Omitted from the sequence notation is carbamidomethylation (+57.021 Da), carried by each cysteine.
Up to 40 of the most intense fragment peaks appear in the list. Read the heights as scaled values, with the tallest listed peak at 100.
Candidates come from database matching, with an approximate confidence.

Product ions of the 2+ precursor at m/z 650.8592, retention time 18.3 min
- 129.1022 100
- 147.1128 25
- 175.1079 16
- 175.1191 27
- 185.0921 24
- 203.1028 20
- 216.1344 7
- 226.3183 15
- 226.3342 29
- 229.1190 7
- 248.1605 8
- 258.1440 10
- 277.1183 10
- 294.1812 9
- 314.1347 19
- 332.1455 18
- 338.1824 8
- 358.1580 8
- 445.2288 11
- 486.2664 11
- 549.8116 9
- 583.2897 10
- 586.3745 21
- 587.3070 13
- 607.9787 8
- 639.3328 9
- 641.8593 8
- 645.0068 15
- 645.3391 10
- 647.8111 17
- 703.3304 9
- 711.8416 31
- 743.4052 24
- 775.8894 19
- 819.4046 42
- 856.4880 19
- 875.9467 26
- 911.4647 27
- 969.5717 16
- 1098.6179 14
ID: TTELIKEHTTK, 99%
Mods: none | Elemental formula: C56H97N15O20 | Calculated monoisotopic mass: 1299.7034 Da | Mass error: +0.3 ppm | Matched intensity: 47% | Backbone bonds with an ion: 7 of 10 | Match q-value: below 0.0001 | Observed mass: 1299.704 Da
Assigned peaks: 129.1022 -> y1-H2O+; 147.1128 -> y1+; 175.1079 -> a2+; 185.0921 -> b2-H2O+; 203.1028 -> b2+; 248.1605 -> y2+; 314.1347 -> b3-H2O+; 332.1455 -> b3+; 445.2288 -> b4+; 486.2664 -> y4+; 549.8116 -> y9++; 641.8593 -> prec-H2O++; 743.4052 -> y6+; 856.4880 -> y7+; 969.5717 -> y8+; 1098.6179 -> y9+

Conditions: This sample is of Rattus norvegicus origin. The sample: strain: Brown Norway; material: visual cortex; treatment: orchiectomy. The enzyme used for digestion was trypsin. The instrument in this experiment was Orbitrap Exploris 480.